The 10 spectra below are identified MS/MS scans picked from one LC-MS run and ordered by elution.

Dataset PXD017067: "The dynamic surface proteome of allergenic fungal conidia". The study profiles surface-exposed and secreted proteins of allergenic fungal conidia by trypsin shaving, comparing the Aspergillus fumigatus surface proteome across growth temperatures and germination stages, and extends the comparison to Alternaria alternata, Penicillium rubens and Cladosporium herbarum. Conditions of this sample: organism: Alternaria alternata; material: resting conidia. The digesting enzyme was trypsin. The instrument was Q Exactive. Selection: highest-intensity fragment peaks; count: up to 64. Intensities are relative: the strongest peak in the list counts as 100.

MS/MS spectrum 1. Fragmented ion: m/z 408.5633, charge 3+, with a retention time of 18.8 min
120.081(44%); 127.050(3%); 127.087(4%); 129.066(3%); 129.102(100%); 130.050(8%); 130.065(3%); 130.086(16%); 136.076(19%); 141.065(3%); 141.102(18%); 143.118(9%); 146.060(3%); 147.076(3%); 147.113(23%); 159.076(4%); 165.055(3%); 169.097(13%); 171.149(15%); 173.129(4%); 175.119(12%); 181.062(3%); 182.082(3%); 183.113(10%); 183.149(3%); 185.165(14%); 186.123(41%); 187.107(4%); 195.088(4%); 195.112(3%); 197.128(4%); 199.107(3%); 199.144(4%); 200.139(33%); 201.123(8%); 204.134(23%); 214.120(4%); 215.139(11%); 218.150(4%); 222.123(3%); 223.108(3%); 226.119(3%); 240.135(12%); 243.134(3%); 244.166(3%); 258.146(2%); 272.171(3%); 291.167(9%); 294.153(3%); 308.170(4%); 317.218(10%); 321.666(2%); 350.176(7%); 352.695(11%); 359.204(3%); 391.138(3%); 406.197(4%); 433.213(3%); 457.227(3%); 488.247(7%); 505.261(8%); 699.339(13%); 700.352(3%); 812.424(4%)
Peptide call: NVVVIGHVDSGK [99%]
Backbone bonds with an ion: 9 of 11
Precursor neutral mass: 1222.668 Da
Fragment assignments: y1-H2O+ at 129.102; y1-NH3+ at 130.086; y1+ at 147.113; a2+ at 186.123; y2-NH3+ at 187.107; y4-NH3++ at 195.088; y2+ at 204.134; b2+ at 214.120; y3+ at 291.167; internal IGH at 308.170; y6++ at 321.666; y7++ at 350.176; y4+ at 406.197; y5+ at 505.261; y7+ at 699.339; y8+ at 812.424

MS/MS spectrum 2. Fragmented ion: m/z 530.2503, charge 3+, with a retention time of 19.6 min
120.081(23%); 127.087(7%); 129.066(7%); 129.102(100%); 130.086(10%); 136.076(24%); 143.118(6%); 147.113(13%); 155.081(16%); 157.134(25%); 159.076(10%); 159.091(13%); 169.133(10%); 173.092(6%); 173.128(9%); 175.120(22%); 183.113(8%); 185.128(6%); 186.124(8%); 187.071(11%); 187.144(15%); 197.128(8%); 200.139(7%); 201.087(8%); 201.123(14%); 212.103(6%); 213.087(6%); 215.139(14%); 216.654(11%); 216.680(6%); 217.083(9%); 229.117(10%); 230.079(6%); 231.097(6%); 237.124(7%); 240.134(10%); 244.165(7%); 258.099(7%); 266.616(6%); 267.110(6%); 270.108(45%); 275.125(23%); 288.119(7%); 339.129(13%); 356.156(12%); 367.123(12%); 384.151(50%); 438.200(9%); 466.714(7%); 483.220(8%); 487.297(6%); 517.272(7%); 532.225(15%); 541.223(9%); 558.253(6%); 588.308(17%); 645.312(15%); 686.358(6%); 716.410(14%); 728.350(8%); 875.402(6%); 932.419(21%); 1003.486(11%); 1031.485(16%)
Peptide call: HHEQLTEGVPGDNVG [85%]
Backbone bonds with an ion: 6 of 14
Precursor neutral mass: 1587.729 Da
Fragment assignments: b4-NH3++ at 258.099; b4++ at 266.616; b2+ at 275.125; b7++ at 438.200; b8++ at 466.714; b4+ at 532.225; y6-NH3+ at 541.223; y6+ at 558.253; b5+ at 645.312; b6-H2O+ at 728.350; b7+ at 875.402; b8+ at 932.419; b9+ at 1031.485

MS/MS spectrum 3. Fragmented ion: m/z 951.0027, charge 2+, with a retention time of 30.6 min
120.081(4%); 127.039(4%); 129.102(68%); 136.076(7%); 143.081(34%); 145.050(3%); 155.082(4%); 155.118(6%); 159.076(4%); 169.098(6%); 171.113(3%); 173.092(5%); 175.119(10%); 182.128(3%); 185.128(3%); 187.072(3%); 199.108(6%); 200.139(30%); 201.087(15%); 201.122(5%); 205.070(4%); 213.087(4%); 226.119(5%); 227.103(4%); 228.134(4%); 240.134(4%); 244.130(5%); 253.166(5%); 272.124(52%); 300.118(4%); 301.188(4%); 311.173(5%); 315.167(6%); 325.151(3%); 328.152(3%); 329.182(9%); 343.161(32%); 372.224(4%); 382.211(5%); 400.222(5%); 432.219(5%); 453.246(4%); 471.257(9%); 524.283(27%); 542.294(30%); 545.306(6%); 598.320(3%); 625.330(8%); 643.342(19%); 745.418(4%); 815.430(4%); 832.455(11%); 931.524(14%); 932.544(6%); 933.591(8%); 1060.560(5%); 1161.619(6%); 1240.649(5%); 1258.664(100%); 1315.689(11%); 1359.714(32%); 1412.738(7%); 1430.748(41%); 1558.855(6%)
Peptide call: AAEAKATPTEVSSILEQR [99%]
Backbone bonds with an ion: 14 of 17
Precursor neutral mass: 1899.991 Da
Fragment assignments: b2+ at 143.081; internal AT-H2O at 155.082; internal TP-CO at 171.113; internal AT at 173.092; y1+ at 175.119; internal TP at 199.108; internal AK at 200.139; internal AE at 201.087; internal SI at 201.122; a3+ at 244.130; b3+ at 272.124; internal KAT at 301.188; internal EAK-H2O at 311.173; a4+ at 315.167; b4-H2O+ at 325.151; internal PTE at 328.152; internal EAK at 329.182; b4+ at 343.161; internal AKAT at 372.224; internal AEAK at 400.222; y3+ at 432.219; b5-H2O+ at 453.246; b5+ at 471.257; b6-H2O+ at 524.283; b6+ at 542.294; y4+ at 545.306; b7-H2O+ at 625.330; b7+ at 643.342; y6+ at 745.418; y7+ at 832.455; y8+ at 931.524; y9+ at 1060.560; y10+ at 1161.619; y11-H2O+ at 1240.649; y11+ at 1258.664; y12+ at 1359.714; y13-H2O+ at 1412.738; y13+ at 1430.748; y14+ at 1558.855

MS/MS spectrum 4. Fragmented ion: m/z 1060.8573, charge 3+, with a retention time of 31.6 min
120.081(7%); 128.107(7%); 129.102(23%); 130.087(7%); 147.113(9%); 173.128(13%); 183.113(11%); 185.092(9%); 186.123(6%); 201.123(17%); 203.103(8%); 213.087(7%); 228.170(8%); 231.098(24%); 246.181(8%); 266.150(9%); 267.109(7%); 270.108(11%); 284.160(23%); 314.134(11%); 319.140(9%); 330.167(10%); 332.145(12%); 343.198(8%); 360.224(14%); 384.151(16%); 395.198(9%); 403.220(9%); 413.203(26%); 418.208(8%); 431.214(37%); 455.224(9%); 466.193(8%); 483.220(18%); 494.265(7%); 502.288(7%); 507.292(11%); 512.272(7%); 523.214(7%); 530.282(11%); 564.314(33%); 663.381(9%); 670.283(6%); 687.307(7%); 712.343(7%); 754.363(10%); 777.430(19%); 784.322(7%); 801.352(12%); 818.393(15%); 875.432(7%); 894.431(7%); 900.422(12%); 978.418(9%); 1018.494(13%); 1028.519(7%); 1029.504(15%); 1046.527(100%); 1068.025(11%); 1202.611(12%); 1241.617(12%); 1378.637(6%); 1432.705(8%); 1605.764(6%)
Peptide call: VTTEVKSVEMHHEQLTEGVPGDNVGFNVK [99%]
Backbone bonds with an ion: 17 of 28
Precursor neutral mass: 3179.550 Da
Fragment assignments: F immonium at 120.081; y1-H2O+ at 129.102; y1-NH3+ at 130.087; y1+ at 147.113; a2+ at 173.128; b2-H2O+ at 183.113; internal TT-H2O at 185.092; b2+ at 201.123; internal TT at 203.103; internal TE-H2O at 213.087; y2-H2O+ at 228.170; internal TE at 231.098; y2+ at 246.181; internal HE at 267.109; internal PGD at 270.108; b3-H2O+ at 284.160; internal TTE-H2O at 314.134; internal GFN at 319.140; internal TEV at 330.167; internal TTE at 332.145; y3-NH3+ at 343.198; y3+ at 360.224; internal PGDN at 384.151; a4+ at 403.220; b4-H2O+ at 413.203; internal NVGF at 418.208; b4+ at 431.214; internal PGDNV at 483.220; a5+ at 502.288; y4+ at 507.292; b5-H2O+ at 512.272; b5+ at 530.282; y5+ at 564.314; y6+ at 663.381; b13++ at 754.363; y7+ at 777.430; b14++ at 818.393; y8-NH3+ at 875.432; b18++ at 1018.494; y10-H2O+ at 1028.519; y10-NH3+ at 1029.504; y10+ at 1046.527; b19++ at 1068.025; y12+ at 1202.611; b11+ at 1241.617; y14+ at 1432.705

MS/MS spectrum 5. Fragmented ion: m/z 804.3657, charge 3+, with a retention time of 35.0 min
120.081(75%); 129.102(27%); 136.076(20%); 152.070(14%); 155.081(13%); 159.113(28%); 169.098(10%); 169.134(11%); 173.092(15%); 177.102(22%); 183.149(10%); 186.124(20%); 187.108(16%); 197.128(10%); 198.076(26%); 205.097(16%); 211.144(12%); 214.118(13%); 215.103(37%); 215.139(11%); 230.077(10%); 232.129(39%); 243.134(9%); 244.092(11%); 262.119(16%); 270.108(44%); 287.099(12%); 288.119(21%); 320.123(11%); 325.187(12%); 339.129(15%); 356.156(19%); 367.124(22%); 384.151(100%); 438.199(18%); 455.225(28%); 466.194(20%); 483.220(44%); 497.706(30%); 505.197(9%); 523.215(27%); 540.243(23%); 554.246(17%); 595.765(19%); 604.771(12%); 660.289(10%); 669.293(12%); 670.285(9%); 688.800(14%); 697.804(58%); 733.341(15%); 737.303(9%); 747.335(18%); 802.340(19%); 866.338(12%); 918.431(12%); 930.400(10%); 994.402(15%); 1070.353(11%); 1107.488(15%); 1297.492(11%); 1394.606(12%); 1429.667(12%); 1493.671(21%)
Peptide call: SVEM[Oxidation]HHEQLTEGVPGDNVGFNV [90%]
Backbone bonds with an ion: 10 of 21
Precursor neutral mass: 2410.075 Da
Fragment assignments: F immonium at 120.081; a2+ at 159.113; b2-H2O+ at 169.098; b2+ at 187.108; y2-H2O+ at 214.118; y2-NH3+ at 215.103; y2+ at 232.129; internal PGD at 270.108; internal GDN at 287.099; internal TEG at 288.119; internal PGDN at 384.151; internal PGDNV at 483.220; b8++ at 497.706; internal PGDNVG at 540.243; b9++ at 554.246; b10-H2O++ at 595.765; b10++ at 604.771; b11-H2O++ at 660.289; b11++ at 669.293; b12-H2O++ at 688.800; b12++ at 697.804; b6+ at 737.303; b13++ at 747.335; b7+ at 866.338; y9+ at 918.431; b17-NH3++ at 930.400; b8+ at 994.402; b9+ at 1107.488; b12+ at 1394.606; b13-CH4SO+ at 1429.667; b13+ at 1493.671

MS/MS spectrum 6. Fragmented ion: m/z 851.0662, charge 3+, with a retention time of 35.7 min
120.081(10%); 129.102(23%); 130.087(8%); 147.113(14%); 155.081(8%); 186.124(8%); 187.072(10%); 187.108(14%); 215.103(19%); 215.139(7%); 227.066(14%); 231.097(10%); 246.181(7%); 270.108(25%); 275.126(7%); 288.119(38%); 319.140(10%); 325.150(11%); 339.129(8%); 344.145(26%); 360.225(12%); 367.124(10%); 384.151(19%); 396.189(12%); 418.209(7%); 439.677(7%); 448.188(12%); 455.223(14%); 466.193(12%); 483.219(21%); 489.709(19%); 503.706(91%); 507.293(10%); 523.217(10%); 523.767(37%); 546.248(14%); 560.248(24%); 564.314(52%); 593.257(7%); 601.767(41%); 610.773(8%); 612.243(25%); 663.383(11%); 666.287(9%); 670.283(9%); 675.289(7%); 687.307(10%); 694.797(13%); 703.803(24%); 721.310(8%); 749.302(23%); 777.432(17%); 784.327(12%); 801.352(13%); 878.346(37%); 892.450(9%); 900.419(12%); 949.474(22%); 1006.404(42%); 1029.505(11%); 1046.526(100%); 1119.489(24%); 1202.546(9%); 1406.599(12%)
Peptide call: [Formyl]-SVEMHHEQLTEGVPGDNVGFNVK [90%]
Backbone bonds with an ion: 20 of 22
Precursor neutral mass: 2550.177 Da
Fragment assignments: F immonium at 120.081; y1-H2O+ at 129.102; y1-NH3+ at 130.087; y1+ at 147.113; internal PG at 155.081; internal EG at 187.072; a2+ at 187.108; b2+ at 215.103; internal LT at 215.139; internal TE at 231.097; y2+ at 246.181; internal PGD at 270.108; internal HH at 275.126; internal TEG at 288.119; internal GFN at 319.140; b3+ at 344.145; y3+ at 360.225; internal PGDN at 384.151; internal NVGF at 418.209; b7++ at 439.677; internal PGDNV at 483.219; b8++ at 503.706; y4+ at 507.293; y10++ at 523.767; b9++ at 560.248; y5+ at 564.314; b10-H2O++ at 601.767; b10++ at 610.773; b5+ at 612.243; y6+ at 663.383; b11-H2O++ at 666.287; b11++ at 675.289; b12-H2O++ at 694.797; b12++ at 703.803; a6+ at 721.310; b6+ at 749.302; y7+ at 777.432; b7+ at 878.346; y8+ at 892.450; y9+ at 949.474; b8+ at 1006.404; y10-NH3+ at 1029.505; y10+ at 1046.526; b9+ at 1119.489; b12+ at 1406.599

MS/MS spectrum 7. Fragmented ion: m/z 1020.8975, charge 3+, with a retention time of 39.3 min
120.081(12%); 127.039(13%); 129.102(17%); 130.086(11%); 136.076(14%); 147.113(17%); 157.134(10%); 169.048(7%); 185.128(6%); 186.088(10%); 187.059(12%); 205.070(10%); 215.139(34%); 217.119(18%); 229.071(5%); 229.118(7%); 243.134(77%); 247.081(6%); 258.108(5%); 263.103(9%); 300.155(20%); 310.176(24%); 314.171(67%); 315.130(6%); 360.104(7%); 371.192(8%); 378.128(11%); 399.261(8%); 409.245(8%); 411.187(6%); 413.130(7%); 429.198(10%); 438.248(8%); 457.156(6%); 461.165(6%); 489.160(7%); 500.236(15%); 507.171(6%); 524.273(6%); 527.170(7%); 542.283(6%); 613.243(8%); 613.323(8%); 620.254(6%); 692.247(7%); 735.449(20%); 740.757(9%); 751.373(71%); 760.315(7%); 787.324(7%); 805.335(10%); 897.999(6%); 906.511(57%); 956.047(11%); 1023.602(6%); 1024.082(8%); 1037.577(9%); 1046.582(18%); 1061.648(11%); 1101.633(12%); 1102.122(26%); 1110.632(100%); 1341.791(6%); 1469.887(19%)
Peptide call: LEAIDAIDPPSRPTDKPLRLPLQDVYK [90%]
Backbone bonds with an ion: 11 of 26
Precursor neutral mass: 3059.671 Da
Fragment assignments: y1-H2O+ at 129.102; y1-NH3+ at 130.086; Y immonium at 136.076; y1+ at 147.113; internal AI-CO at 157.134; internal AI at 185.128; a2+ at 215.139; internal ID at 229.118; b2+ at 243.134; internal AID at 300.155; y2+ at 310.176; b3+ at 314.171; internal AIDA at 371.192; y3+ at 409.245; internal EAID at 429.198; internal PPSR at 438.248; y4+ at 524.273; b5+ at 542.283; b6+ at 613.323; y12++ at 735.449; y19-H2O++ at 1101.633; y19-NH3++ at 1102.122; y19++ at 1110.632; y11+ at 1341.791; y12+ at 1469.887

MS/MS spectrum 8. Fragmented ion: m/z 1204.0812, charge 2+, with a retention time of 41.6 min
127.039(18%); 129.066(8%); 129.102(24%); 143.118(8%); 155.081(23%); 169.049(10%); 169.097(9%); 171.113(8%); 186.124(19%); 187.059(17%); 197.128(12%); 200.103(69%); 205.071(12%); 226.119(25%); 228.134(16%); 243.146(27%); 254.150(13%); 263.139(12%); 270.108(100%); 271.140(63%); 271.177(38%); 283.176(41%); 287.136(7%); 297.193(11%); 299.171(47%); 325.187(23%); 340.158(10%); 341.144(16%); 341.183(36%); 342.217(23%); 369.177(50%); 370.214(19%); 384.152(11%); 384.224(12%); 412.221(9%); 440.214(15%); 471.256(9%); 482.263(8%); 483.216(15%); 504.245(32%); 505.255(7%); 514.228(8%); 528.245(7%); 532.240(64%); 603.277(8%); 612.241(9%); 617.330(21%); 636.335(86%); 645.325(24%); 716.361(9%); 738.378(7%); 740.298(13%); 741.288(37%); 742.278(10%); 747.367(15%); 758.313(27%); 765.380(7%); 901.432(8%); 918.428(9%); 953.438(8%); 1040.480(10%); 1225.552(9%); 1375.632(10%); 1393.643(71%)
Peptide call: AGAVAPGDVYIPAGNTGMEPGKTSF [99%]
Backbone bonds with an ion: 10 of 24
Precursor neutral mass: 2406.148 Da
Fragment assignments: b2+ at 129.066; b3+ at 200.103; internal APG at 226.119; internal GAV at 228.134; internal PGD at 270.108; a4+ at 271.177; internal PGK at 283.176; b4+ at 299.171; internal VAPG at 325.187; internal APGD at 341.144; internal PGDV at 369.177; internal PGKT at 384.224; internal EPGK at 412.221; internal PGKTS at 471.256; y4+ at 482.263; internal PGDVY at 532.240; y6+ at 636.335; internal PGDVYI at 645.325; b9+ at 738.378; y7-H2O+ at 747.367; y7+ at 765.380; y9+ at 953.438; y12+ at 1225.552; y14-H2O+ at 1375.632; y14+ at 1393.643

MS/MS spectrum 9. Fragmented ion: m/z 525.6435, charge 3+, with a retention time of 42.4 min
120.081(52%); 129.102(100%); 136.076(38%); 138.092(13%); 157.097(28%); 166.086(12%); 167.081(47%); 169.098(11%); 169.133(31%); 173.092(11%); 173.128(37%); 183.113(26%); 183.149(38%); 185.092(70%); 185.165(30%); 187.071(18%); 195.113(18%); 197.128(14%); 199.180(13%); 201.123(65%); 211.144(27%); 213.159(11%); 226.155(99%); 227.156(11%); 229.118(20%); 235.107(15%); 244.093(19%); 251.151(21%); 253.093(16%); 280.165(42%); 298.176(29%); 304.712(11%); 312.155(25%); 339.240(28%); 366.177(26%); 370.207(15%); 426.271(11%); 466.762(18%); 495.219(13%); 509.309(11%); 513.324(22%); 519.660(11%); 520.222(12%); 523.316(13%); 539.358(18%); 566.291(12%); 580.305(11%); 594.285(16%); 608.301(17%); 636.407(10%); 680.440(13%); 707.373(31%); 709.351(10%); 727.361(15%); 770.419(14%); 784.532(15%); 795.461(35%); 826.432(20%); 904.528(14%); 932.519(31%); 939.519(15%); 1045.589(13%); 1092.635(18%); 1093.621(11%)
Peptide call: IPSIPKIVELDHLT [90%]
Backbone bonds with an ion: 6 of 13
Precursor neutral mass: 1573.909 Da
Fragment assignments: a2+ at 183.149; b2+ at 211.144; b3-H2O+ at 280.165; b3+ at 298.176; y3+ at 370.207; y5-H2O+ at 580.305; b6+ at 636.407; y6-H2O+ at 709.351; y6+ at 727.361; y7+ at 826.432; y8+ at 939.519

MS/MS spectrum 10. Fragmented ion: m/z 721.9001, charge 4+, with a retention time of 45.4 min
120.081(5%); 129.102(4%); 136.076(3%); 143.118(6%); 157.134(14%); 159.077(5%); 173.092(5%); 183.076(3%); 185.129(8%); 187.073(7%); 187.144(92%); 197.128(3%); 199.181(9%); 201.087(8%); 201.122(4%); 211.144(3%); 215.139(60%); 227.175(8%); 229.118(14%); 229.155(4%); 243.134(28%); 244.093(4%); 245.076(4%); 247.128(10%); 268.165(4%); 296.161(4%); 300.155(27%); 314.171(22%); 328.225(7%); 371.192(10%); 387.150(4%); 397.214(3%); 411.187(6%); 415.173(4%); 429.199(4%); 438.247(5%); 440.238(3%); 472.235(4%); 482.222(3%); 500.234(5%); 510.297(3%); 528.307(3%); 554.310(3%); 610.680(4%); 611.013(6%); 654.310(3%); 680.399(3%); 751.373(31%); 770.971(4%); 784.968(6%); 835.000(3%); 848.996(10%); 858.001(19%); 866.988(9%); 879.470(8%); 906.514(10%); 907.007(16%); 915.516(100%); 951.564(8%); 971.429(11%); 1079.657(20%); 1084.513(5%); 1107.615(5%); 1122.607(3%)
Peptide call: TLLEAIDAIDPPSRPTDKPLRLPLQD [90%]
Backbone bonds with an ion: 9 of 25
Precursor neutral mass: 2883.571 Da
Fragment assignments: internal AI-CO at 157.134; internal DA-CO at 159.077; internal EA-CO at 173.092; internal EA-H2O at 183.076; internal AI at 185.129; internal DA at 187.073; a2+ at 187.144; b2-H2O+ at 197.128; internal LL-CO at 199.181; internal EA at 201.087; internal ID-CO at 201.122; internal PL at 211.144; b2+ at 215.139; internal LL at 227.175; internal ID at 229.118; internal LE at 243.134; y2-H2O+ at 244.093; y2-NH3+ at 245.076; internal LEA-H2O at 296.161; internal AID at 300.155; internal LEA at 314.171; b3+ at 328.225; internal AIDA at 371.192; internal EAID at 429.199; internal PPSR at 438.247; y4+ at 472.235; b5-H2O+ at 510.297; b5+ at 528.307; y16+++ at 610.680; y16+++ iso1 at 611.013; y15++ at 866.988; y16-H2O++ at 906.514; y16-NH3++ at 907.007; y16++ at 915.516; y8+ at 951.564; y9+ at 1079.657; y20++ at 1122.607